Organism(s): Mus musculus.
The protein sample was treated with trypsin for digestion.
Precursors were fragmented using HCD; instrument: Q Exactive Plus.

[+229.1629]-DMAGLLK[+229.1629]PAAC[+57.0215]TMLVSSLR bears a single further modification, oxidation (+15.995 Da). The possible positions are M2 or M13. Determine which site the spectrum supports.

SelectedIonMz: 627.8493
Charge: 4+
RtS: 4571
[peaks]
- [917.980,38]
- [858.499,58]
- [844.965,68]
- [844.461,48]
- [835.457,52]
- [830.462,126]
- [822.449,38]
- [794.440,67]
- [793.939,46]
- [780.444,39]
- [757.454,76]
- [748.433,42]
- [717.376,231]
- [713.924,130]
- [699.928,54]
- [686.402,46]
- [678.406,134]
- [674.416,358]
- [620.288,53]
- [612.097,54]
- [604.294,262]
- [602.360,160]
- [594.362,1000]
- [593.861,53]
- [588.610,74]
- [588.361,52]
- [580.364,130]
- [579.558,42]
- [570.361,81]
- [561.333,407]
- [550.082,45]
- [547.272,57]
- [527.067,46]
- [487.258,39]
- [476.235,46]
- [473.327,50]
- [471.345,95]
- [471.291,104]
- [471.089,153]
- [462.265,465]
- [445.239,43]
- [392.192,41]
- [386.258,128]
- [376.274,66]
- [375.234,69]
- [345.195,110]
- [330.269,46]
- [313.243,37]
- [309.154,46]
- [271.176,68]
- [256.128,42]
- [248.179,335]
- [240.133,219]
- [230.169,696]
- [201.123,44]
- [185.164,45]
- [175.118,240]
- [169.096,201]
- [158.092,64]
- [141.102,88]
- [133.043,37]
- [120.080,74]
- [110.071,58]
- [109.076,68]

Modification at M13 explains b7(2+) at 594.362, b4 at 604.294 and b5 at 717.376; modification at M2 does not. The position is M13, as in [+229.1629]-DMAGLLK[+229.1629]PAAC[+57.0215]TM[+15.9949]LVSSLR.

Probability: 99%
Peak identities: 133.043 = immonium C(cam), 141.102 = int PA-28, 158.092 = y1-17, 169.096 = int PA, 175.118 = y1, 201.123 = int SL, 230.169 = tag ion, 240.133 = int PAA, 271.176 = y2-17, 345.195 = b1, 375.234 = y3, 445.239 = y4-17, 462.265 = y4, 471.345 = int LK[+229.1629], 476.235 = b2, 547.272 = b3, 561.333 = y5, 594.362 = b7(2+), 604.294 = b4, 674.416 = y6, 678.406 = b9(2+), 713.924 = b10(2+), 717.376 = b5, 757.454 = y7-64, 793.939 = b11(2+), 794.440 = b11(2+) isotope, 830.462 = b6, 835.457 = b12-18(2+), 844.461 = b12(2+), 844.965 = b12(2+) isotope, 858.499 = y8-64, 917.980 = b13(2+)